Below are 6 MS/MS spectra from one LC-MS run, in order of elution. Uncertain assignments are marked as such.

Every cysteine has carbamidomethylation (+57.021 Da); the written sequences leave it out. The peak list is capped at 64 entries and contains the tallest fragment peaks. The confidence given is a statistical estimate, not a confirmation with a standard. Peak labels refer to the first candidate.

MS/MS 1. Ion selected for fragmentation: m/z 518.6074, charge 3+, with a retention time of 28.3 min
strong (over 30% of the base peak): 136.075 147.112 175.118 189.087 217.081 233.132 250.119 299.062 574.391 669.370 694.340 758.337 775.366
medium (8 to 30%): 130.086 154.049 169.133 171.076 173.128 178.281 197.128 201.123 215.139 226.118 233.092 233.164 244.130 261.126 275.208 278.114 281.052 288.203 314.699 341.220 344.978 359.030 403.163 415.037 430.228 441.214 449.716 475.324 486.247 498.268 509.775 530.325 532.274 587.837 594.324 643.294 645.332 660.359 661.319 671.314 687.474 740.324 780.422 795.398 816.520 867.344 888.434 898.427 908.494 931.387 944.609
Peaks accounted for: 147.112 is y1 +K; 275.208 is y2 +K; 475.324 is y4 +SL; 574.391 is y5 +V; 687.474 is y6 +I; 816.520 is y7 +E; 944.609 is y8 +K; 867.344 is b7; 130.086 is y1-NH3; 136.075 is Y immonium
Peptide call: SDYDEKEIVSLKK (fairly confident)
Observed mass: 1552.800 Da

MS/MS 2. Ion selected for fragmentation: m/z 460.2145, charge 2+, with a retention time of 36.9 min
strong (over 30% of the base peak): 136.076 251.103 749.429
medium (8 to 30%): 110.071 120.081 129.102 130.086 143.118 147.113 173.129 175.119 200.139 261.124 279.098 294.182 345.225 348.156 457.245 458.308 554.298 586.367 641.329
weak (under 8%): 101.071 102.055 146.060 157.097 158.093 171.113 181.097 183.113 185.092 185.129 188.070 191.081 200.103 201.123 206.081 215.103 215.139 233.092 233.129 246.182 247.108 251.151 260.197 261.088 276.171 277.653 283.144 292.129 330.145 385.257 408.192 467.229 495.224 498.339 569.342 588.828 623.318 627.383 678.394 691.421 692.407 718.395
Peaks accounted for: 147.113 is y1 +K; 294.182 is y2 +F; 457.245 is y3 +Y; 554.298 is y4 +P; 277.653 is y4²⁺; 641.329 is y5 +S; 279.098 is b2 +DY; 129.102 is y1-H2O; 130.086 is y1-NH3; 276.171 is y2-H2O; 623.318 is y5-H2O; 261.088 is b2-H2O; 251.103 is a2; 157.097 is internal SP-CO; 185.092 is internal SP; 233.129 is internal PY-CO; 261.124 is internal PY; 330.145 is internal YSP-H2O; 348.156 is internal YSP; 408.192 is internal PYF; 495.224 is internal SPYF; 120.081 is F immonium; 136.076 is Y immonium
Peptide call: DYSPYFK (fairly confident)
Observed mass: 918.414 Da

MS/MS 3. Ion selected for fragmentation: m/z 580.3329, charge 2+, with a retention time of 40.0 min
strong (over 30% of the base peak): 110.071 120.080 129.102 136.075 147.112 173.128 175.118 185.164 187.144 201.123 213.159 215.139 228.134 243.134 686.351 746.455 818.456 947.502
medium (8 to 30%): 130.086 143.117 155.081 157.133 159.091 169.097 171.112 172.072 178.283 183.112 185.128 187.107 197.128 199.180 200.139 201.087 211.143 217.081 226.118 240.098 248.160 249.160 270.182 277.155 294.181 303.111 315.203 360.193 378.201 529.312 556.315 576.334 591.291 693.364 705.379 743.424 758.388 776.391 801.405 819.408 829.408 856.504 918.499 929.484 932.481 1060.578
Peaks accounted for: 147.112 is y1 +K; 248.160 is y2 +T; 576.334 is y5 +SQL; 705.379 is y6 +E; 818.456 is y7 +L; 947.502 is y8 +E; 1060.578 is y9 +L; 213.159 is b2 +VL; 129.102 is y1-H2O; 130.086 is y1-NH3; 929.484 is y8-H2O; 185.164 is a2
Peptide call: VLELESQLTK (confident)
Observed mass: 1158.651 Da

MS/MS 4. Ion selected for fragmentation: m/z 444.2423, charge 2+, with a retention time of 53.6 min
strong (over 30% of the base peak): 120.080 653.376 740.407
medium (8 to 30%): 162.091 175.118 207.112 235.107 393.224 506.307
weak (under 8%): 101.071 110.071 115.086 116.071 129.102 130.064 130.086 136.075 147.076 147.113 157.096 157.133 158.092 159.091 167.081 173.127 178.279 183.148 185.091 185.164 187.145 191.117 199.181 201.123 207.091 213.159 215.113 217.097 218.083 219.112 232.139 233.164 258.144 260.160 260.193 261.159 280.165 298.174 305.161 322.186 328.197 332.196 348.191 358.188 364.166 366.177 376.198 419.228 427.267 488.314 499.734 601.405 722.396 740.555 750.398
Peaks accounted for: none made
Peptide call: unknown
Observed mass: 886.470 Da

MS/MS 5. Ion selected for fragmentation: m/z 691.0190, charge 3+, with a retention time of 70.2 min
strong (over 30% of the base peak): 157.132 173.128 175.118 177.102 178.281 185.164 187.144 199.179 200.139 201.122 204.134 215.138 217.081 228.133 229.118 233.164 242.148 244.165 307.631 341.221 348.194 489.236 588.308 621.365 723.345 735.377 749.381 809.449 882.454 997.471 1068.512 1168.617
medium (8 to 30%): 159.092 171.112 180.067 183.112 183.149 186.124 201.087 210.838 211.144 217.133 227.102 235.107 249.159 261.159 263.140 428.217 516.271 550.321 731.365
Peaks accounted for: none made
Peptide call: no reliable match
Observed mass: 2070.035 Da

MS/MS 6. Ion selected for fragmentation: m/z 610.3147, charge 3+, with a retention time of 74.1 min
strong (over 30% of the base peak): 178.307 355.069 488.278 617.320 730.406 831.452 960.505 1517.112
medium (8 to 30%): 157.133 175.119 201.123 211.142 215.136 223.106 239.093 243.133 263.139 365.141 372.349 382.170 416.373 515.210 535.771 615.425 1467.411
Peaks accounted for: 175.119 is y1 +R; 488.278 is y4 +ALE; 617.320 is y5 +E; 730.406 is y6 +L; 831.452 is y7 +T; 960.505 is y8 +E; 515.210 is b5; 535.771 is y9-H2O²⁺; 382.170 is b4-H2O; 215.136 is internal TL; 243.133 is internal LE
Peptide call: ENVGDLIQETLEALER (fairly confident)
Observed mass: 1827.922 Da

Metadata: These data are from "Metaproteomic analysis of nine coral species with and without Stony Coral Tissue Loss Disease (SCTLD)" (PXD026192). Recorded for this sample: organism: Dichocoenia stokesii; material: coral nubbin (tissue with skeleton). Digest: trypsin. MS/MS acquired on Orbitrap Fusion Lumos.